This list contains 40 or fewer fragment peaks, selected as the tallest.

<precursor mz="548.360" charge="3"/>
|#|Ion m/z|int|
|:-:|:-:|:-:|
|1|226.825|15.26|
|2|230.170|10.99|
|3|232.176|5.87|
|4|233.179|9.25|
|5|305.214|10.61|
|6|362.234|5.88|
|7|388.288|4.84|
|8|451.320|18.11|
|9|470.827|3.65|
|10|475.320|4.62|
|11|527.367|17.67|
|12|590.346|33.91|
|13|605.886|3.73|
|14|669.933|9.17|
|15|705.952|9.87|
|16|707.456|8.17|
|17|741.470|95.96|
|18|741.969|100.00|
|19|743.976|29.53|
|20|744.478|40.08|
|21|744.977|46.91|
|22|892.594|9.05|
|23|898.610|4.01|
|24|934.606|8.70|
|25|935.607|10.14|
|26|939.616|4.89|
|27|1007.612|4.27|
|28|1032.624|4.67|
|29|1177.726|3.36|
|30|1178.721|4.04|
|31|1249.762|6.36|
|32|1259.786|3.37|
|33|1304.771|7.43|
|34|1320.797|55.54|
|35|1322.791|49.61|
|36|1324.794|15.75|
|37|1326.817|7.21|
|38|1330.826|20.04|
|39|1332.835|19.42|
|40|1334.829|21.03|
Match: [TMTpro]-GLDLGK[TMTpro]K[TMTpro]
Reliability: highly likely, 90%
Mods: a TMTpro tag on the N-terminus, a TMTpro tag on K6 and a TMTpro tag on K7
Molecular formula: C56[13C]21H134N12[15N]6O19
Matched intensity: 13%
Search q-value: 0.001
Protein: Threonine ammonia-lyase (ilvA, Q6MP14)
Location: 291-297
Protein's organism: Bdellovibrio bacteriovorus
Neutral mass: 1642.058 Da
Stretches of unproven order: G5-K6
Matched peaks:
  451.320 y1
  470.827 y3++
  527.367 y4++
  362.234 b1
  475.320 b2
  590.346 b3
  305.214 cleaved tag

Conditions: The sample was prepared from Bdellovibrio bacteriovorus HD100. Sample conditions: strain: HD100 and K-12 MG1655; material: cell pellet; genotype: wild type; medium: Ca/HEPES buffer. The digestion used trypsin. MS used: Orbitrap Fusion Lumos.